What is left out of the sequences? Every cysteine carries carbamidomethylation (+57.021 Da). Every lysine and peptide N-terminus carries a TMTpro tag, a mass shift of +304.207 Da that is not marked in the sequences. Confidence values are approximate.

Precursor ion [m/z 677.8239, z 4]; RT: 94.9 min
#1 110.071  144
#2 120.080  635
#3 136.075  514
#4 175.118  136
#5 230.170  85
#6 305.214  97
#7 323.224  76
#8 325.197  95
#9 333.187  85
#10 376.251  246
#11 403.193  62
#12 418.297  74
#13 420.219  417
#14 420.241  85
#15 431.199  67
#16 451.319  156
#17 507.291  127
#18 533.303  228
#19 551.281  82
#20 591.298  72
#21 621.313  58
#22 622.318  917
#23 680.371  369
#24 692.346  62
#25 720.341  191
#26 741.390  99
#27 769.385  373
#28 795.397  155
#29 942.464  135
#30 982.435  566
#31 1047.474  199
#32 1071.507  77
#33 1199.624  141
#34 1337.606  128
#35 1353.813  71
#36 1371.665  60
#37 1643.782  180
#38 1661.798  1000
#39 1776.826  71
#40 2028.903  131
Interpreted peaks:
175.118 → y1 +R
333.187 → y3 +GT
420.219 → y4 +S
533.303 → y5 +I
680.371 → y6 +F
795.397 → y7 +D
942.464 → y8 +F
1071.507 → y9 +E
1337.606 → y11 +HE
1661.798 → y14 +PAR
1776.826 → y15 +D
376.251 → b1 +A
507.291 → b2 +M
622.318 → b3 +D
769.385 → b4 +F
1047.474 → b6 +YD
1371.665 → b9 +PAR
2028.903 → b14
403.193 → y4-NH3
1643.782 → y14-H2O
741.390 → a4
325.197 → internal PAR
591.298 → internal PARHE
720.341 → internal PARHEE
110.071 → imm(H)
120.080 → imm(F)
136.075 → imm(Y)
305.214 → tag ion
Call: AMDFYDPARHEEFDFISGTR (confidence 0.99)
Matched intensity: 82%
Bond coverage: 15 of 19
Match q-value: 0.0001
Observed mass: 2707.266 Da
Stretches of unproven order: P7-R9, H10-E11, G18-T19

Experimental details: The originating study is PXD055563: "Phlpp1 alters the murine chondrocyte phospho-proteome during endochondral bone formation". Organism(s): Mus musculus. Sample conditions: material: chondrocytes; extract: total protein (unenriched); fraction: 11. Digestion enzyme: trypsin. Instrument: Orbitrap Fusion Lumos.